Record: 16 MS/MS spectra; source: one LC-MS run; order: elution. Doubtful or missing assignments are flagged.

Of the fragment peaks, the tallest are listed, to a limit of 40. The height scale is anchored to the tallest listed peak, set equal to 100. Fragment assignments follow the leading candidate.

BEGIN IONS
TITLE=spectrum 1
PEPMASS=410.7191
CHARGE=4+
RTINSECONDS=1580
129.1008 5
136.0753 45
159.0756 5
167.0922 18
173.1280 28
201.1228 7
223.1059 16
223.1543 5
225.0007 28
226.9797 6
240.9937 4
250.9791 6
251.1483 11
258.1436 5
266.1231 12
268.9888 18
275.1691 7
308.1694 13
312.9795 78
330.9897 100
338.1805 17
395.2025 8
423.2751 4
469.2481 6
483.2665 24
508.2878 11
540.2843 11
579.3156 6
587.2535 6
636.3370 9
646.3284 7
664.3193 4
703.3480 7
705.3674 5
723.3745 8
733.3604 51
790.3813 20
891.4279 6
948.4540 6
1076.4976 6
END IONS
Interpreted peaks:
* 275.17 = y(2) +QK
* 469.25 = y(3) +H[Carbamidomethyl]
* 540.28 = y(4) +A
* 703.35 = y(5) +Y
* 790.38 = y(6) +S
* 948.45 = y(8) +SA
* 1076.50 = y(9) +Q
* 201.12 = b(2) +LS
* 129.10 = y(1)-H2O
* 258.14 = y(2)-NH3
* 173.13 = a(2)
* 338.18 = int. SLH
* 136.08 = Imm-Y
Best candidate: LSLHIQSASYAH[Carbamidomethyl]QK [doubtful, 35%] / LSLH[Carbamidomethyl]IQSASYAHQK [doubtful, 35%]
The peaks do not settle the modification site.

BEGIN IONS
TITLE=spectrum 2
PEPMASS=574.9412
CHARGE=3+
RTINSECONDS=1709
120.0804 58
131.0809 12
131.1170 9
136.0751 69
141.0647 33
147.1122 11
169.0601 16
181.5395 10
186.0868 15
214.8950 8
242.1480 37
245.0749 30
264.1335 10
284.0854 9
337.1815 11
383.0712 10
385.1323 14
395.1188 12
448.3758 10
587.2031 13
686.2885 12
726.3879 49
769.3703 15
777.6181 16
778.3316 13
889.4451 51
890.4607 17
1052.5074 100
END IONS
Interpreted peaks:
* 147.11 = y(1) +K
* 726.39 = y(6)
* 889.45 = y(7) +Y
* 1052.51 = y(8) +Y
* 769.37 = y(12)^2+
* 186.09 = b(2) +AN
* 169.06 = b(2)-NH3
* 284.09 = b(3)-NH3
* 242.15 = int. LQ
* 245.07 = int. DE
* 136.08 = Imm-Y
Best candidate: ANDELQYYGTH[Carbamidomethyl]VQK [doubtful, 35%]

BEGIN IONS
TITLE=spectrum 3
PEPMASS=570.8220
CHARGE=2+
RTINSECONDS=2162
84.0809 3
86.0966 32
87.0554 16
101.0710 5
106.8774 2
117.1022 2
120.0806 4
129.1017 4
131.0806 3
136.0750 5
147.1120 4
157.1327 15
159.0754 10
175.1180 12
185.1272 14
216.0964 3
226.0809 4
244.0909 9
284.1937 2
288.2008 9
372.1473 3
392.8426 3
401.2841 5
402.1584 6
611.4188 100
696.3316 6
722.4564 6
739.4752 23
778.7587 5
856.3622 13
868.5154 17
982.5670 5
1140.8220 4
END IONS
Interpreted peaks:
* 175.12 = y(1) +R
* 288.20 = y(2) +L
* 401.28 = y(3) +I
* 611.42 = y(5) +PI
* 739.48 = y(6) +Q
* 868.52 = y(7) +E
* 982.57 = y(8) +N
* 159.08 = b(2) +AS
* 402.16 = b(4) +NE
* 722.46 = y(6)-NH3
* 131.08 = a(2)
* 216.10 = int. NE-CO
* 226.08 = int. NE-H2O
* 244.09 = int. NE
* 372.15 = int. NEQ
* 86.10 = Imm-L/I
* 87.06 = Imm-N
* 101.07 = Imm-Q
Best candidate: ASNEQPIILR [confident, 99%]
Elemental formula: C49H85N15O16; Mass error: -0.4 ppm; Share of listed intensity explained: 76%

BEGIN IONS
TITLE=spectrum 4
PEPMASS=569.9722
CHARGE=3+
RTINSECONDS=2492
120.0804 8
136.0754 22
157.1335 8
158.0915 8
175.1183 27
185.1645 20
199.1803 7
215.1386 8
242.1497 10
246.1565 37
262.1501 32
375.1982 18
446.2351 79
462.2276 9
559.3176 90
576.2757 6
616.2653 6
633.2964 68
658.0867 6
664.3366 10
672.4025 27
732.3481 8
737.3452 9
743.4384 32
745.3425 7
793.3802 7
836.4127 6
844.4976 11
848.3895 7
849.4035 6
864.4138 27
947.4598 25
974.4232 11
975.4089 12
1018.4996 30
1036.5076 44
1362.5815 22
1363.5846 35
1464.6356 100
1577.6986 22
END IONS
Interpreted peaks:
* 175.12 = y(1) +R
* 246.16 = y(2) +A
* 375.20 = y(3) +E
* 446.24 = y(4) +A
* 559.32 = y(5) +I
* 672.40 = y(6) +I
* 743.44 = y(7) +A
* 664.34 = b(5)
* 793.38 = b(6) +E
* 864.41 = b(7) +A
* 1036.51 = b(9) +TA
* 158.09 = y(1)-NH3
* 947.46 = b(8)-H2O
* 1018.50 = b(9)-H2O
* 185.16 = a(2)
Best candidate: VLEH[Carbamidomethyl]QEATAIIAEAR [doubtful, 35%] / VLE[Carbamidomethyl]HQEATAIIAEAR [doubtful, 20%] / [Carbamidomethyl]-VLEHQEATAIIAEAR [doubtful, 15%]
The peaks do not settle the modification site.

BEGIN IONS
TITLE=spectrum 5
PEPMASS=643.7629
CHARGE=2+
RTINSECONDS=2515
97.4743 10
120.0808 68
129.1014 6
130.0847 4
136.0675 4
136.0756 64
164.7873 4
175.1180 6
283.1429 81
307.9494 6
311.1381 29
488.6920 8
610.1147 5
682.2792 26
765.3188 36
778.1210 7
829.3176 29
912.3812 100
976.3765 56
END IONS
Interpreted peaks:
* 175.12 = y(1) +R
* 682.28 = y(5)
* 829.32 = y(6) +M[Oxidation]
* 976.38 = y(7) +F
* 488.69 = y(7)^2+
* 311.14 = b(2) +FY
* 765.32 = y(6)-CH4SO
* 912.38 = y(7)-CH4SO
* 283.14 = a(2)
* 120.08 = Imm-F
* 136.08 = Imm-Y
Best candidate: FYFM[Oxidation]EM[Dioxidation]NTR [fairly confident, 85%]
Elemental formula: C56H79N13O18S2; Mass error: +0.4 ppm; Share of listed intensity explained: 91%

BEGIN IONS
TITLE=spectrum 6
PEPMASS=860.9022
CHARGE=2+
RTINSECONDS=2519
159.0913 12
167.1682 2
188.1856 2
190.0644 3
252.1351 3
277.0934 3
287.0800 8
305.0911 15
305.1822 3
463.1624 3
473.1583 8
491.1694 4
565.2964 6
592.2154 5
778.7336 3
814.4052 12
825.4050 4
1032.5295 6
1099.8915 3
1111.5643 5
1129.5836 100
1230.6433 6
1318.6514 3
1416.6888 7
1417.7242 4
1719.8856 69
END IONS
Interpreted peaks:
* 305.18 = y(3) +ASK
* 1032.53 = y(12)
* 1129.58 = y(13) +P
* 565.30 = y(13)^2+
* 1230.64 = y(14) +T
* 305.09 = b(2) +[Carbamidomethyl]-C[Carbamidomethyl]S
* 491.17 = b(3) +W
* 592.22 = b(4) +T
* 1111.56 = y(13)-H2O
* 287.08 = b(2)-H2O
* 473.16 = b(3)-H2O
* 190.06 = a(1)
* 277.09 = a(2)
* 159.09 = Imm-W
Best candidate: [Carbamidomethyl]-C[Carbamidomethyl]SWTPPSGSGATAVASK [tentative, 40%]

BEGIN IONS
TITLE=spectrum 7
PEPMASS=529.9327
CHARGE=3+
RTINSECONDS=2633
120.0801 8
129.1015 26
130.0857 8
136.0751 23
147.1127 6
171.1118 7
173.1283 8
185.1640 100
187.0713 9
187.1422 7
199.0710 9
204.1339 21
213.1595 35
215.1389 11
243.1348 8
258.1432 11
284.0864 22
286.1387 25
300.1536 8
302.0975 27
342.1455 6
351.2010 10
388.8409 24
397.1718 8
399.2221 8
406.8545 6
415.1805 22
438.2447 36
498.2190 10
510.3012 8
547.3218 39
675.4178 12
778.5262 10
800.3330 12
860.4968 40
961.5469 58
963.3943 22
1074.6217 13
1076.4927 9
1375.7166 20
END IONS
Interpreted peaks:
* 147.11 = y(1) +K
* 438.24 = y(3) +PH[Carbamidomethyl]
* 800.33 = y(6) +SC[Carbamidomethyl]D
* 963.39 = y(7) +Y
* 171.11 = b(2) +IG
* 300.15 = b(3) +E
* 399.22 = b(4) +V
* 129.10 = y(1)-H2O
* 130.09 = y(1)-NH3
* 136.08 = Imm-Y
Best candidate: IGEVLLYSC[Carbamidomethyl]DPH[Carbamidomethyl]K [leaning, 75%]

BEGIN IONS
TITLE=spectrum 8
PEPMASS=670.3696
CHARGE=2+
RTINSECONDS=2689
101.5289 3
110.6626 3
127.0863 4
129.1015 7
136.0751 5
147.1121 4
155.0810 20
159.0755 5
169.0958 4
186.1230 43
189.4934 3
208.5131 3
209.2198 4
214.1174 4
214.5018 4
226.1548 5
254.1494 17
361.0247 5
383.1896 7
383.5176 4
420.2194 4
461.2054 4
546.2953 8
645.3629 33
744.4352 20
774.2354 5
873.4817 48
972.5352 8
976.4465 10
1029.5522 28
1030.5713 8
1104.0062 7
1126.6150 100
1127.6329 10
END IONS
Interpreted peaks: none made
Best candidate: no reliable match

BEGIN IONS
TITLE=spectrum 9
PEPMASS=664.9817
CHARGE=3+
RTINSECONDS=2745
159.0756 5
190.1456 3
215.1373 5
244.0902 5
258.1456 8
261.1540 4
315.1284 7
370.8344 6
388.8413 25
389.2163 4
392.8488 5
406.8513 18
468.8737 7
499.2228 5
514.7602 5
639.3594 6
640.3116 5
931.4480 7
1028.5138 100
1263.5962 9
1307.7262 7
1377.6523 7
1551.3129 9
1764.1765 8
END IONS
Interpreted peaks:
* 261.15 = y(2) +NK
* 389.22 = y(3) +Q
* 639.36 = y(5) +HI
* 931.45 = y(7) +YE
* 1028.51 = y(8) +P
* 514.76 = y(8)^2+
* 1377.65 = y(11) +DAY
* 258.15 = a(3)
* 215.14 = int. LT
* 244.09 = int. QD
* 315.13 = int. QDA
* 640.31 = int. PYEHI
Best candidate: N[Deamidated]GLTTQDAYPYEHIQNK [fairly confident, 85%]
Elemental formula: C87H129N23O31; Mass error: +0.4 ppm; Share of listed intensity explained: 60%; Protein: cathepsin L (GSPATT00008837001, A0CNM8)

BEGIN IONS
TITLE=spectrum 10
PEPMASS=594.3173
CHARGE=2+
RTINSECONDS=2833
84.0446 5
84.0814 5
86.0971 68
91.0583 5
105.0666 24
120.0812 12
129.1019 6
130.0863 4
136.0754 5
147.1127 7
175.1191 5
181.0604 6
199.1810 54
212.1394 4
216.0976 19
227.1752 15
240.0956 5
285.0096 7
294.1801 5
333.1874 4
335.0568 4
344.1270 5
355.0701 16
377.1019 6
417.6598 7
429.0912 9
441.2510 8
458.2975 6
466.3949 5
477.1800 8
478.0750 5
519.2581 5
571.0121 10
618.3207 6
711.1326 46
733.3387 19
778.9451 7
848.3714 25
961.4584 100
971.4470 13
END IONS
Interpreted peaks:
* 175.12 = y(1) +R
* 333.19 = y(3) +GT
* 618.32 = y(5) +VE[Carbamidomethyl]
* 848.37 = y(7) +DD
* 961.46 = y(8) +I
* 227.18 = b(2) +LI
* 199.18 = a(2)
* 86.10 = Imm-L/I
Best candidate: LIIDDVE[Carbamidomethyl]GTR [leaning, 75%]

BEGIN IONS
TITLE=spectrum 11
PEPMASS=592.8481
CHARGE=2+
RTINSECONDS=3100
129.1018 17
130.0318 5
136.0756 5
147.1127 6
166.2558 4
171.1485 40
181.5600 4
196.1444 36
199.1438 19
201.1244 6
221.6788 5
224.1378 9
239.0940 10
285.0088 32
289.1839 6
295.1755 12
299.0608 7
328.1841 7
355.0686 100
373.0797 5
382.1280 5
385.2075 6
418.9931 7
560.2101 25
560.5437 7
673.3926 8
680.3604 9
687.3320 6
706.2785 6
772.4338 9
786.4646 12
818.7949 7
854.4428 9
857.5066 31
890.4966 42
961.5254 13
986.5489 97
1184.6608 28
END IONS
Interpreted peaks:
* 147.11 = y(1) +K
* 289.18 = y(3) +AA
* 673.39 = y(6) +D[Carbamidomethyl]VI
* 786.46 = y(7) +L
* 857.51 = y(8) +A
* 986.55 = y(9) +E
* 199.14 = b(2) +VV
* 328.18 = b(3) +E
* 129.10 = y(1)-H2O
* 201.12 = y(2)-NH3
* 171.15 = a(2)
* 385.21 = int. LD[Carbamidomethyl]V
Best candidate: VVEALD[Carbamidomethyl]VIAAK [leaning, 70%]

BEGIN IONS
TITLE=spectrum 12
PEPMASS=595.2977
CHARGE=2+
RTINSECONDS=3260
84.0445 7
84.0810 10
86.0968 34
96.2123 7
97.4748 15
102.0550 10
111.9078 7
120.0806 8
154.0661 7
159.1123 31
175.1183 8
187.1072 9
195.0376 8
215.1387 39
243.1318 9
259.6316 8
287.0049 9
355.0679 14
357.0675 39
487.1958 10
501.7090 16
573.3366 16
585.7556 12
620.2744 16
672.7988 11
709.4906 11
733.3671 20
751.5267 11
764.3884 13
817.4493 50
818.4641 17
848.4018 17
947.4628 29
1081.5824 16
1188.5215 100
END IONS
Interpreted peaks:
* 175.12 = y(1) +R
* 620.27 = y(4) +C[Carbamidomethyl]LD[Carbamidomethyl]
* 733.37 = y(5) +L
* 848.40 = y(6) +D
* 947.46 = y(7) +V
* 243.13 = b(2) +EI
* 102.06 = a(1)
* 215.14 = a(2)
* 84.04 = Imm-E-H2O
* 86.10 = Imm-L/I
Best candidate: EIVDLC[Carbamidomethyl]LD[Carbamidomethyl]R [leaning, 75%]

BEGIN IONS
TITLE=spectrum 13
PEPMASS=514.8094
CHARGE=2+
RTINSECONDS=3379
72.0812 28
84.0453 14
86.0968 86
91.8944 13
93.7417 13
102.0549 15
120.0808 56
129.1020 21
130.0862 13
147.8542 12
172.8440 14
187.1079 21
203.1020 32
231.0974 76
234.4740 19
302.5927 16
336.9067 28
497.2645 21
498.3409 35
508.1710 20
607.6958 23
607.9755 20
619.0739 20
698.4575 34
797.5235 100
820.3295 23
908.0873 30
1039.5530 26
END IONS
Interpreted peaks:
* 498.34 = y(4)
* 698.46 = y(6) +SL
* 797.52 = y(7) +V
* 231.10 = b(2) +TE
* 203.10 = a(2)
* 187.11 = int. VS
* 72.08 = Imm-V
* 84.05 = Imm-E-H2O
* 86.10 = Imm-L/I
* 102.05 = Imm-E
Best candidate: TEVSLPIIR via the M+1 peak [tentative, 45%]

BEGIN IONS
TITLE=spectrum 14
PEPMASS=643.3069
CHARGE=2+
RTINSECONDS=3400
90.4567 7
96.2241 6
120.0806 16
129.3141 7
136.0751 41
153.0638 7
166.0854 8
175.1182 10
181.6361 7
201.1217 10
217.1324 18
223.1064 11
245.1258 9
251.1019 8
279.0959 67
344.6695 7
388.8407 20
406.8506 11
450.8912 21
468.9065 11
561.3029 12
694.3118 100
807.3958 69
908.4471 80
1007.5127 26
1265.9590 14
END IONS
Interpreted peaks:
* 175.12 = y(1) +R
* 694.31 = y(5)
* 807.40 = y(6) +L
* 908.45 = y(7) +T
* 1007.51 = y(8) +V
* 279.10 = b(2) +YD
* 251.10 = a(2)
* 201.12 = int. VT
* 120.08 = Imm-F
* 136.08 = Imm-Y
Best candidate: YDVTLGE[Carbamidomethyl]FER [tentative, 40%] / YDVTLGEFE[Carbamidomethyl]R [doubtful, 35%]
The peaks do not settle the modification site.

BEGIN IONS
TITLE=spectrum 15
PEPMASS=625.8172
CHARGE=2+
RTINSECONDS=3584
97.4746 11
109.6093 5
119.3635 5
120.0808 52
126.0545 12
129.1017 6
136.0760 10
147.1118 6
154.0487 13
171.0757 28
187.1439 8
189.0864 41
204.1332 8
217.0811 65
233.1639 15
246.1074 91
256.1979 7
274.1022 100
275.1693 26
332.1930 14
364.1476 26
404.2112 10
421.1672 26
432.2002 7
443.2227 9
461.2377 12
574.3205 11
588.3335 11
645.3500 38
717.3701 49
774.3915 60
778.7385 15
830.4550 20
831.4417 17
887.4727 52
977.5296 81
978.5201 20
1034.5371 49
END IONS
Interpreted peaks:
* 147.11 = y(1) +K
* 275.17 = y(3) +GA
* 461.24 = y(4) +E[Carbamidomethyl]
* 574.32 = y(5) +L
* 645.35 = y(6) +A
* 774.39 = y(7) +E
* 887.47 = y(8) +L
* 1034.54 = y(9) +F
* 217.08 = b(2) +SE
* 364.15 = b(3) +F
* 129.10 = y(1)-H2O
* 443.22 = y(4)-H2O
* 189.09 = a(2)
* 120.08 = Imm-F
Best candidate: SEFLEALE[Carbamidomethyl]GAK [leaning, 65%]

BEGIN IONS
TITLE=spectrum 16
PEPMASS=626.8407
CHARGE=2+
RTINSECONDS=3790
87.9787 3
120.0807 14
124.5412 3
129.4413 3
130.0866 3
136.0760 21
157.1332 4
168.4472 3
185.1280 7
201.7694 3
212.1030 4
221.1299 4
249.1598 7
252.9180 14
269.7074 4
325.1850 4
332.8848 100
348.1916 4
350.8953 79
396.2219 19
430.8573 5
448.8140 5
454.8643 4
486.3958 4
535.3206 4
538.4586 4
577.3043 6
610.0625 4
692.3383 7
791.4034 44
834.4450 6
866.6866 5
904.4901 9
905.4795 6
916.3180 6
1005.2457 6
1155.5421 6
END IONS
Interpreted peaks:
* 577.30 = y(5)
* 692.34 = y(6) +D
* 791.40 = y(7) +V
* 904.49 = y(8) +I
* 185.13 = b(2) +LA
* 348.19 = b(3) +Y
* 905.48 = b(8)-H2O
* 157.13 = a(2)
* 120.08 = Imm-F
* 136.08 = Imm-Y
Best candidate: LAYIVDTFGPR via the M+1 peak [confident, 99%]
Elemental formula: C59H90N14O16; Share of listed intensity explained: 29%

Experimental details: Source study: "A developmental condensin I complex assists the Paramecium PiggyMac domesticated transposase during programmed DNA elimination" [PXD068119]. The sample originates from Paramecium tetraurelia. Protease used: trypsin. Source instrument: timsTOF Pro 2.